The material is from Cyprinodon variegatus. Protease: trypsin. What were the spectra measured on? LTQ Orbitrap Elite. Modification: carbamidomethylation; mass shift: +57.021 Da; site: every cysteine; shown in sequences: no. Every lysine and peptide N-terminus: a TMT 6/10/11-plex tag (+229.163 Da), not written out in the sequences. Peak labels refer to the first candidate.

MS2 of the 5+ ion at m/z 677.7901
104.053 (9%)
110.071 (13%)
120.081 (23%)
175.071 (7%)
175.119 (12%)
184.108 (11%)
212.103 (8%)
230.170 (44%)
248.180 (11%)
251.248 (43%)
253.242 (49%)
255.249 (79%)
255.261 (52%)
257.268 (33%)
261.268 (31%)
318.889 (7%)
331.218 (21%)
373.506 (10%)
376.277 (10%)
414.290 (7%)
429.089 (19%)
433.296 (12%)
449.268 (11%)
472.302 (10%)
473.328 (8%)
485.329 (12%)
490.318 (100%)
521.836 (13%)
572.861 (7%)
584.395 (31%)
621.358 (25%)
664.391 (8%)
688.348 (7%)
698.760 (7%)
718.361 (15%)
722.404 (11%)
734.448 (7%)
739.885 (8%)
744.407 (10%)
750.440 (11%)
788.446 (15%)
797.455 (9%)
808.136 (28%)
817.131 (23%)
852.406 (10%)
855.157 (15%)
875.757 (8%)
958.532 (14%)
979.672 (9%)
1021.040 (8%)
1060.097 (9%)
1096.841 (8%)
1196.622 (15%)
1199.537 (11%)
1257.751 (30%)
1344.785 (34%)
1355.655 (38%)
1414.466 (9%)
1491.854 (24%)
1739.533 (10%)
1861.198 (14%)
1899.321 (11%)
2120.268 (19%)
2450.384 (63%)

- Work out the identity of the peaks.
  376.277: y_1 | 433.296: y_2 | 490.318: y_3 | 621.358: y_4 | 722.404: y_5 | 331.218: b_1 | 472.302: b_5 2+ | 521.836: b_6 2+ | 1257.751: b_8 | 1344.785: b_9 | 1491.854: b_10 | 2120.268: b_14 | 750.440: b_15 3+ | 817.131: b_17 3+ | 788.446: b_11-NH3 2+ | 104.053: M immonium | 120.081: F immonium | 230.170: tag ion

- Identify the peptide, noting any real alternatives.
  TPGKTVTNSFTIGKEAEITTMGGK
Probability: 99%

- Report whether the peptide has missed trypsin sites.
  2 found, after K4 and K14.

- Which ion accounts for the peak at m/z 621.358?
  That peak, m/z 621.358, is y_4: the last 4 residues (MGGK), charge 1+.

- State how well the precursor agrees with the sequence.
  Since the calculated m/z is 677.7902, the error works out to -0.1 ppm.

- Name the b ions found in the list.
  b1, b5, b6, b8, b9, b10, b14, b15 and b17.